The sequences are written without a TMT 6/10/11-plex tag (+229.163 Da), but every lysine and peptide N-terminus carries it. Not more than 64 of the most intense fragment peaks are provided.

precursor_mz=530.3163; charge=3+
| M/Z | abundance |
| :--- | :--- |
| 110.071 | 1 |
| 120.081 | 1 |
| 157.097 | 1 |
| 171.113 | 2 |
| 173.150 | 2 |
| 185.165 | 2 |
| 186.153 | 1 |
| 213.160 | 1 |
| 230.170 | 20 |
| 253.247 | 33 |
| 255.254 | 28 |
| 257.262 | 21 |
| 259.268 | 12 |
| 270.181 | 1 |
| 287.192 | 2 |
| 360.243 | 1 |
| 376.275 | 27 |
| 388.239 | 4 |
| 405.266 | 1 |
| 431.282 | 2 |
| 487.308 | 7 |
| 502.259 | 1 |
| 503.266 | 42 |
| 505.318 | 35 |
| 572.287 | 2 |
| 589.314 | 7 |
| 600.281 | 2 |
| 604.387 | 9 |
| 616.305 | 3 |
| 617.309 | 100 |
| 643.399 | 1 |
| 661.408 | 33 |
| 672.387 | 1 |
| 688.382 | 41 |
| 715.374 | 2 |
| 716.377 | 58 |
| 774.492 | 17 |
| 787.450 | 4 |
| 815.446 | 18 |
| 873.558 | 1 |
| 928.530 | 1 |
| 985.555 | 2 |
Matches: {"GTDNVVLGVEK": "99%"}
Formula: C64[13C]8H123N15[15N]2O22
Calculated mass: 1587.9238 Da
Precursor mass error: +2.1 ppm
Matched intensity: 80%
Cleavages seen: 10 of 10
From protein: Proteasome subunit alpha type (KIW84_043071, A0A9D5AU69)
Protein positions: 38-48
Precursor neutral mass: 1587.927 Da
Labelled peaks: int. GV at 157.10 | int. LG at 171.11 | int. VL-CO at 185.17 | int. VL at 213.16 | whole tag at 230.17 | int. VLG at 270.18 | b1 at 287.19 | a2 at 360.24 | y1 at 376.28 | b2 at 388.24 | y2-H2O at 487.31 | b3 at 503.27 | y2 at 505.32 | a4 at 589.31 | b4-NH3 at 600.28 | y3 at 604.39 | b4 at 617.31 | y4-H2O at 643.40 | y4 at 661.41 | a5 at 688.38 | b5 at 716.38 | y5 at 774.49 | a6 at 787.45 | b6 at 815.45 | y6 at 873.56 | b7 at 928.53 | b8 at 985.56

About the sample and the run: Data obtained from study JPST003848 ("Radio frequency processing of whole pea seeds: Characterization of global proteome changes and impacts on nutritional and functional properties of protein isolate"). Origin (species): Lathyrus oleraceus subsp. oleraceus. Conditions of this sample: material: seed protein isolate. Protein digestion was performed with trypsin. Note that the instrument was Q Exactive.